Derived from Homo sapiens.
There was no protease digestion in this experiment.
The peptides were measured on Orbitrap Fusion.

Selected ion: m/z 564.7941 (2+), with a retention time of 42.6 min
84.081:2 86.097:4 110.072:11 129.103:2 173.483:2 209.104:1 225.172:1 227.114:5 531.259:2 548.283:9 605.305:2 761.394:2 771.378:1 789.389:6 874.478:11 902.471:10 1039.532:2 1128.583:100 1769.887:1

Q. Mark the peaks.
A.
227.114: y2
548.283: b4
605.305: b5
789.389: b7
902.471: b8
1039.532: b9
209.104: y2-H2O
531.259: b4-NH3
771.378: b7-H2O
761.394: a7
874.478: a8
1128.583: p
86.097: immonium L/I
110.072: immonium H

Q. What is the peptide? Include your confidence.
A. RIYDGPSIHA, 99%

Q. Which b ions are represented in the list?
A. b4, b5, b7, b8 and b9.